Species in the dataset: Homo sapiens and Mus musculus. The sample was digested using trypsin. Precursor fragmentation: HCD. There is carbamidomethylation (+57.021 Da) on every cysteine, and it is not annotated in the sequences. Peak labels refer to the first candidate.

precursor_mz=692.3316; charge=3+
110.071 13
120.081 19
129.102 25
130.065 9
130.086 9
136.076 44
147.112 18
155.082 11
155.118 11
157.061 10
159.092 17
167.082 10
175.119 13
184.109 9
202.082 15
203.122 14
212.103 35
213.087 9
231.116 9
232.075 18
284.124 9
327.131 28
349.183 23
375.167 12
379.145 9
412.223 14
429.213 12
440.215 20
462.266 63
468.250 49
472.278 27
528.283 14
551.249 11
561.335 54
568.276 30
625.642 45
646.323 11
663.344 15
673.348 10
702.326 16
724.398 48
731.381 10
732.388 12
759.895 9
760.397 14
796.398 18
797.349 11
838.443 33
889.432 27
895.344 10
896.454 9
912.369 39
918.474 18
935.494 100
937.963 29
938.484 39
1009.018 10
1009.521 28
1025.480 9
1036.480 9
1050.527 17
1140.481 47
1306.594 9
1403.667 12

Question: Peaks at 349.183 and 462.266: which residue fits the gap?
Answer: The difference is 113.083, which corresponds to leucine or isoleucine (L/I), residue mass 113.084.

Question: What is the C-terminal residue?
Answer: Arginine (R).

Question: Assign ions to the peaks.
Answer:
175.119,y1+
349.183,y3+
462.266,y4+
561.335,y5+
724.398,y6+
838.443,y7+
935.494,y8+
468.250,y8++
1050.527,y9+
213.087,b2+
327.131,b3+
440.215,b4+
568.276,b5+
797.349,b8+
912.369,b9+
1140.481,b11+
918.474,y8-NH3+
551.249,b5-NH3+
895.344,b9-NH3+
184.109,internal PN-CO
212.103,internal PN
375.167,internal PNY
136.076,imm Y

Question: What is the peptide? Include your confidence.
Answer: PDNLQGGDDLDPNYVLSSR
Assignment confidence: 90%

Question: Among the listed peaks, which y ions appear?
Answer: y1, y3, y4, y5, y6, y7, y8 and y9.

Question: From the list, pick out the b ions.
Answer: b2, b3, b4, b5, b8, b9 and b11.

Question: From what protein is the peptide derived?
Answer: Creatine kinase B-type (CKB, P12277, Homo sapiens), residues 112 to 130; it is shared, with other genes numbering 1.

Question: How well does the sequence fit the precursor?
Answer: The computed m/z is 692.3274; the error is therefore +6.1 ppm.